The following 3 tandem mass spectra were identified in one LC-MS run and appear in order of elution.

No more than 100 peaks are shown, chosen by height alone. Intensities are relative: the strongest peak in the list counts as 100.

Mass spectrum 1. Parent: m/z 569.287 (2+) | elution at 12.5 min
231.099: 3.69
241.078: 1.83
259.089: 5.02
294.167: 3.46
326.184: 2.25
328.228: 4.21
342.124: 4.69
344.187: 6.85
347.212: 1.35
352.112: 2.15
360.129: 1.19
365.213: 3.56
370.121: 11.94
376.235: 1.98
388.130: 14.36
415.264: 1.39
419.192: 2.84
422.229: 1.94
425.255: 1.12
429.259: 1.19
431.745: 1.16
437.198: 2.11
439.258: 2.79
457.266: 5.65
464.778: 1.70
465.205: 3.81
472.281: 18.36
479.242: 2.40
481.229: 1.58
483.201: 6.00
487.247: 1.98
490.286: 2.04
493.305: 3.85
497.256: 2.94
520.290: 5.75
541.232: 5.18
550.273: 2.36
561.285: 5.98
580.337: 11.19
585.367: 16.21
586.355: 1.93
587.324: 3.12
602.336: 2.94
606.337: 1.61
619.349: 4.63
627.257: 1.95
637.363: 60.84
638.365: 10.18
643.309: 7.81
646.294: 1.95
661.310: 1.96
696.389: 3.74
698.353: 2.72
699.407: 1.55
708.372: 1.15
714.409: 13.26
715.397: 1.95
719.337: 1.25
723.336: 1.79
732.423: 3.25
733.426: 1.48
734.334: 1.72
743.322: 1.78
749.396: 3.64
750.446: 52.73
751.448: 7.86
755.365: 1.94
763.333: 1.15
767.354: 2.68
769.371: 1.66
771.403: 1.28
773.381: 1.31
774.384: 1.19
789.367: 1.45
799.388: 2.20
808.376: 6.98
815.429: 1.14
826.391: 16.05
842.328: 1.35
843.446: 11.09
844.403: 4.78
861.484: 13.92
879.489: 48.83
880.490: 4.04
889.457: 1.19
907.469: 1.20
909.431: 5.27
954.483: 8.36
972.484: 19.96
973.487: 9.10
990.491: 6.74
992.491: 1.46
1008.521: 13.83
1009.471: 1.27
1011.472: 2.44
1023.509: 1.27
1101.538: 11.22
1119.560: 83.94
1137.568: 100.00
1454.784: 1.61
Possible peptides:
* EEELGSKAKF - 0.99
Matched intensity: 59% | Backbone bonds with an ion: 9 of 9 | Source protein: Alpha-enolase (ENO1, P06733) | Residues: 414-423 | Residues the ladder does not order: none
Peak labels: 1137.57 -> p | 637.36 -> y6 | 750.45 -> y7 | 879.49 -> y8 | 972.48 -> b9 | 826.39 -> b8-H2O | 388.13 -> b3 | 861.48 -> y8-H2O | 1008.52 -> y9 | 370.12 -> b3-H2O | 580.34 -> y5 | 638.37 -> y6 M+1 | 973.49 -> b9 M+1 | 954.48 -> b9-H2O | 751.45 -> y7 M+1 | 344.19 -> int(GSKA) | 483.20 -> b4-H2O | 259.09 -> b2 | 844.40 -> b8 | 619.35 -> y6-H2O | 328.23 -> int(KAK) | 880.49 -> y8 M+1 | 493.31 -> y4 | 231.10 -> a2 | 365.21 -> y3 | 732.42 -> y7-H2O | 627.26 -> b6-H2O | 241.08 -> b2-H2O | 733.43 -> y7-H2O M+1 | 415.26 -> int(SKAK) | 360.13 -> a3

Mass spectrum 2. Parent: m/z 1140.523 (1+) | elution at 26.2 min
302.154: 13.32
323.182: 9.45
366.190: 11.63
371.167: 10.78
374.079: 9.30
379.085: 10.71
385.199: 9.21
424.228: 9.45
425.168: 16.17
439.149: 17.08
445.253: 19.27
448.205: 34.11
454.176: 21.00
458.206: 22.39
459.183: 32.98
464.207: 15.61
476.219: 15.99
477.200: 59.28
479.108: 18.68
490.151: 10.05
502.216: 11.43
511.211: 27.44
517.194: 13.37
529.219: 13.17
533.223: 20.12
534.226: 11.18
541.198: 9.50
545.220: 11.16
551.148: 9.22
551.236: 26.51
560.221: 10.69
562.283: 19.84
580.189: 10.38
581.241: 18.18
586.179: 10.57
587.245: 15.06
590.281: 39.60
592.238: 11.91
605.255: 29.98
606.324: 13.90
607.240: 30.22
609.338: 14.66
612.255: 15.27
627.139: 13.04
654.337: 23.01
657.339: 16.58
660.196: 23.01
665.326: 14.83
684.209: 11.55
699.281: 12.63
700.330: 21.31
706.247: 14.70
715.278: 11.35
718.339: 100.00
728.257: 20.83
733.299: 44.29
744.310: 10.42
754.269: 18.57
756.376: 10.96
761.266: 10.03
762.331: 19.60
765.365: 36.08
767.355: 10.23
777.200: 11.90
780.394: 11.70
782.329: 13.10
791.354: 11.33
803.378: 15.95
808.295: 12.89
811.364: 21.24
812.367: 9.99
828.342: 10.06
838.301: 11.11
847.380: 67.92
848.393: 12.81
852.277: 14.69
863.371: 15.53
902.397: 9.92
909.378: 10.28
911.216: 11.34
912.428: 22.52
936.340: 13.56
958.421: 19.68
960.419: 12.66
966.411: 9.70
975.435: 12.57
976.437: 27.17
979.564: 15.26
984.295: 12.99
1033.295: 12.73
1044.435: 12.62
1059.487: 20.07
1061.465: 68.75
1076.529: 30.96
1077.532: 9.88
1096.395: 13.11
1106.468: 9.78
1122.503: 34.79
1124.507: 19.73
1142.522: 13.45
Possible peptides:
* LESM(ox)IQEQF - 0.99
Matched intensity: 32% | Backbone bonds with an ion: 6 of 8 | Source protein: Alpha-adducin (ADD1, P35611) | Residues: 71-79 | Residues the ladder does not order: L1-S3
Peak labels: 718.34 -> b6 | 847.38 -> b7 | 477.20 -> b4 | 590.28 -> b5 | 1122.50 -> p-H2O | 459.18 -> b4-H2O | 1076.53 -> p-CH4SO | 551.24 -> y4 | 654.34 -> b6-CH4SO | 700.33 -> b6-H2O | 811.36 -> y6 | 533.22 -> y4-H2O | 562.28 -> a5 | 958.42 -> b8-NH3 | 476.22 -> int(SM(ox)IQ) | 848.39 -> b7 M+1 | 975.44 -> b8 | 534.23 -> y4-H2O M+1 | 812.37 -> y6 M+1 | 1077.53 -> p-CH4SO M+1

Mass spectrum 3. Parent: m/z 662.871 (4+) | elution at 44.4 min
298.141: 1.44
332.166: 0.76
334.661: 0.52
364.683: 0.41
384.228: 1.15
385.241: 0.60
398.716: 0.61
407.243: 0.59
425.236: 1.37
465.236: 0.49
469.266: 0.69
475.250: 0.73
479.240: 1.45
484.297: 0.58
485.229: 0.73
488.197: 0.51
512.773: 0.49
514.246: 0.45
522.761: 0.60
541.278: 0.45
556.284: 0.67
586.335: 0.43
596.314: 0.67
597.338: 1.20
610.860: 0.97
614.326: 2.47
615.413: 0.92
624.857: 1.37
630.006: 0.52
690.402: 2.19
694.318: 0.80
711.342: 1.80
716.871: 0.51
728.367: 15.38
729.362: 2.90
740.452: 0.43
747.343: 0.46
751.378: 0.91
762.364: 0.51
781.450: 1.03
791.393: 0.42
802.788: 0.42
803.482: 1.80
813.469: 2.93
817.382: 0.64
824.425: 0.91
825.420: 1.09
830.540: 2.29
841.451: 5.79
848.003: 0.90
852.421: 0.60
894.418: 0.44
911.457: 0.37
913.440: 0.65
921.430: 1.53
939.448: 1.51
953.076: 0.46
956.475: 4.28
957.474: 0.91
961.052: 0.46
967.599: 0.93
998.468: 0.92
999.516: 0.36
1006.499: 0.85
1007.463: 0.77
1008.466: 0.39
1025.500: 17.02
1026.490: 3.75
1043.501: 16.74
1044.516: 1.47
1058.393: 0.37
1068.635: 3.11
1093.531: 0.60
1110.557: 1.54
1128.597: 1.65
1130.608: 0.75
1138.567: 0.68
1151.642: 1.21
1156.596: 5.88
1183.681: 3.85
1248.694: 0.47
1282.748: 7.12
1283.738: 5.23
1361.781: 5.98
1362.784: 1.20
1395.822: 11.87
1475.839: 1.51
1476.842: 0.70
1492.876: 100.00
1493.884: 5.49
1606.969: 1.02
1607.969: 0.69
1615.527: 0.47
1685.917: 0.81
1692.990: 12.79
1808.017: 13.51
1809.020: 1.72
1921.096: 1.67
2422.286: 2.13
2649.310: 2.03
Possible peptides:
* NLRETNLDSLPLVDTHSKRTLLI - 0.99
Matched intensity: 83% | Backbone bonds with an ion: 14 of 22 | Source protein: Vimentin (VIM, P08670) | Residues: 422-444 | Residues the ladder does not order: N1-R3, E4-T5, S17-K18, R19-I23
Peak labels: 1492.88 -> y13 | 1025.50 -> b9-H2O | 1043.50 -> b9 | 728.37 -> b6 | 1808.02 -> y16 | 1692.99 -> y15 | 1395.82 -> y12 | 1282.75 -> y11 | 1156.60 -> b10 | 841.45 -> b7 | 1493.88 -> y13 M+1 | 1283.74 -> y11 M+1 | 956.48 -> b8 | 1183.68 -> y10 | 1026.49 -> b9-NH3 | 1068.64 -> y9 | 729.36 -> b6 M+1 | 614.33 -> b5 | 830.54 -> y7 | 711.34 -> b6-NH3 | 803.48 -> y14++ | 1809.02 -> y16 M+1 | 1921.10 -> y17 | 1128.60 -> a10 | 939.45 -> b8-NH3 | 1475.84 -> y13-NH3 | 1044.52 -> b9 M+1 | 425.24 -> int(PLVD) | 384.23 -> b3 | 967.60 -> y8 | 615.41 -> y5 | 957.47 -> b8 M+1 | 824.43 -> b7-NH3 | 1476.84 -> y13-NH3 M+1 | 1138.57 -> b10-H2O | 596.31 -> b5-H2O | 484.30 -> y8++ | 961.05 -> y17++ | 586.34 -> a5 | 364.68 -> b6++

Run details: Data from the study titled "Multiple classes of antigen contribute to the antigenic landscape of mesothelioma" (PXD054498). This one is from Homo sapiens. The study maps the HLA class I immunopeptidome of mesothelioma to find candidate vaccine antigens such as cancer-testis antigens, endogenous retrovirus peptides and modified peptides. This deposit holds four pleural effusion cell samples, one per patient with epithelioid mesothelioma, each analysed once; there is no control group. Pleural effusion cells lysed; HLA class I complexes immunoprecipitated with W6/32 on Protein A resin, eluted with 10% acetic acid, filtered through a 5 kDa cutoff; Evosep One Whisper 20 SPD, timsTOF Pro 2 DDA with iRT peptides. Experimental condition: material: pleural effusion cells; clinical group: epithelioid malignant pleural mesothelioma; extract: HLA class I peptides (W6/32 immunoprecipitation). Undigested sample; no protease applied. Spectra from Bruker Daltonics timsTOF series.